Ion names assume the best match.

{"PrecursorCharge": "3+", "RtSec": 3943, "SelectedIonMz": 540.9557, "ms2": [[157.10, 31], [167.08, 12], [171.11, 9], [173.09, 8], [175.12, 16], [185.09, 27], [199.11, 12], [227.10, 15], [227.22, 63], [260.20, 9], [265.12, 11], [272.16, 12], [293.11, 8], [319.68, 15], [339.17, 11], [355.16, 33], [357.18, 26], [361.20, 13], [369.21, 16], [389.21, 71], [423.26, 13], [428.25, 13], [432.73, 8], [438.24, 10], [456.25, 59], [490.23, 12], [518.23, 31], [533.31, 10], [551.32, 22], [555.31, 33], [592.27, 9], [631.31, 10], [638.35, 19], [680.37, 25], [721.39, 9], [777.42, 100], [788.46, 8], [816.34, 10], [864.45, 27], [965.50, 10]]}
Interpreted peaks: 157.10: a2, 167.08: b2-H2O, 171.11: internal AV, 173.09: internal TA, 185.09: b2, 199.11: internal PT, 227.10: internal PE, 260.20: y2, 272.16: internal TAV, 339.17: b4-H2O, 355.16: internal PEQ, 357.18: b4, 369.21: internal PTAV, 389.21: y6++, 423.26: y3, 428.25: a5, 432.73: y7++, 438.24: b5-H2O, 456.25: b5, 518.23: internal PEQY, 533.31: y4-H2O, 551.32: y4, 555.31: b6, 631.31: internal PEQYI, 638.35: b7-H2O, 680.37: y5, 777.42: y6, 864.45: y7, 965.50: y8
What it could be:
1. SPTAVVTTSPEQYIK, probability 0.99
PTMs: none | Chemical formula: C72H117N17O25 | Calculated monoisotopic mass: 1619.8407 Da | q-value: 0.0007 | Protein: Eukaryotic translation initiation factor 4E family member 1c isoform X1 (eif4e1c, A0AC58H109) | Location: 35-49 | Taxon: Danio rerio | Cleavage: one end was not made by the enzyme | Order taken from the database: S1-P2, T3-A4, I14-K15

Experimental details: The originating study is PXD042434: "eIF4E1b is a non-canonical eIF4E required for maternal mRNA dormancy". Biological source: Danio rerio. The digest was prepared with trypsin. MS/MS fragmentation: HCD.